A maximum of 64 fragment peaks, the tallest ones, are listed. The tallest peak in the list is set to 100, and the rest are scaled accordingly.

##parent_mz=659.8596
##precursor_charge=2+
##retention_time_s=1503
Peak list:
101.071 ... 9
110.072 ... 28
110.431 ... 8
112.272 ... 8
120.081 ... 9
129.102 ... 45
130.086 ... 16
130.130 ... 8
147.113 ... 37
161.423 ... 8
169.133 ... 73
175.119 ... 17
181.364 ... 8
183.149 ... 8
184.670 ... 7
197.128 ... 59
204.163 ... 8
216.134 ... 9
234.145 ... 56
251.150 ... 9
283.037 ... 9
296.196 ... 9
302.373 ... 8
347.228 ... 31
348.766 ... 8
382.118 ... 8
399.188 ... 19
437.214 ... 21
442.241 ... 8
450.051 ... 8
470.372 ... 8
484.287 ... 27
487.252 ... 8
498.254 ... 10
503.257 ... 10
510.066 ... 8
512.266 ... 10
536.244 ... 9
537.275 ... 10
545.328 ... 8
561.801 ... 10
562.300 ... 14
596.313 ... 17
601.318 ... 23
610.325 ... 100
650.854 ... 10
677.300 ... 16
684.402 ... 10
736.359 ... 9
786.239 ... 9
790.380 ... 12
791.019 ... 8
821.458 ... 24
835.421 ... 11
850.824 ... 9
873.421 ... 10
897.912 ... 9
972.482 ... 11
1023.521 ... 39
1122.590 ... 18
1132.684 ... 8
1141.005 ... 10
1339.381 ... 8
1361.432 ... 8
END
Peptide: VPVSDHSLHLSK
Confidence: very strong
Precursor error: +0.4 ppm
Share of listed intensity explained: 67%
Cleavages seen: 9 of 11
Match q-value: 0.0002
Protein's organism: Sparus aurata
Precursor neutral mass: 1317.705 Da
Stretches of unproven order: S4-D5, S7-L8
Assignments: 147.113: y1 | 234.145: y2 | 347.228: y3 | 484.287: y4 | 684.402: y6 | 821.458: y7 | 1023.521: y9 | 512.266: y9²⁺ | 1122.590: y10 | 561.801: y10²⁺ | 610.325: y11²⁺ | 197.128: b2 | 296.196: b3 | 498.254: b5 | 972.482: b9 | 129.102: y1-H2O | 130.086: y1-NH3 | 216.134: y2-H2O | 503.257: y9-H2O²⁺ | 601.318: y11-H2O²⁺ | 169.133: a2 | 650.854: parent-H2O²⁺ | 251.150: internal LH | 399.188: internal PVSD | 536.244: internal PVSDH | 110.072: H immonium | 562.300: y10²⁺ M+1

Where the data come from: Origin (species): Sparus aurata. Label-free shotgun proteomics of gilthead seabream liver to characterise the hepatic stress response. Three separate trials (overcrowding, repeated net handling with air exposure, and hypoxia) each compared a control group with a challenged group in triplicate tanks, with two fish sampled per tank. Experimental condition: material: liver; trial: hypoxia; time: 48 h. Proteolysis was carried out with trypsin. MS/MS acquired on Q Exactive.